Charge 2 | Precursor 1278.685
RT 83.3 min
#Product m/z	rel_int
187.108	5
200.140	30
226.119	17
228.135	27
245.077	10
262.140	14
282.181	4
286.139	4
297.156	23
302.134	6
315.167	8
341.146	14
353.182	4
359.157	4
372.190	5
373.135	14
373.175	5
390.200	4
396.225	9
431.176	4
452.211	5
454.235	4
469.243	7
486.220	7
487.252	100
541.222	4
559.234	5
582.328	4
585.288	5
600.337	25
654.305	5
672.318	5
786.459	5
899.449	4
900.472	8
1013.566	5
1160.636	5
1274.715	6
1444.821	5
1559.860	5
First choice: NISVDEQLVDGILFLNSVLPQDK
Certainty: fairly high
Modifications: none
Explained intensity: 85%
Cleavages seen: 10 of 22
From protein: Uncharacterized protein (TDE_0126, Q73RG2)
Location: 218-240
Taxon: Treponema denticola
Order taken from the database: N1-I2, V4-L8, V9-L13, N16-V18, D22-K23
Peak identities: int. SV (187.108) | a2 (200.140) | int. PQ (226.119) | b2 (228.135) | int. DE (245.077) | y2 (262.140) | int. DGI (286.139) | b3-H2O (297.156) | int. SVD (302.134) | b3 (315.167) | int. PQD (341.146) | y3-H2O (372.190) | int. DEQ (373.135) | y3-NH3 (373.175) | y3 (390.200) | b4-H2O (396.225) | int. SVDE (431.176) | y4-H2O (469.243) | int. DEQL (486.220) | y4 (487.252) | y5-H2O (582.328) | y5 (600.337) | b8 (899.449) | y8 (900.472) | y9 (1013.566) | y10 (1160.636)

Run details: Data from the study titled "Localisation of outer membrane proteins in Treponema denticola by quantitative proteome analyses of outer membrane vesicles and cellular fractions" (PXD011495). The biological material was derived from Treponema denticola ATCC 35405. The sample: strain: ATCC 35405. The proteins had been digested by trypsin. MS/MS on Q Exactive, fragmentation by HCD.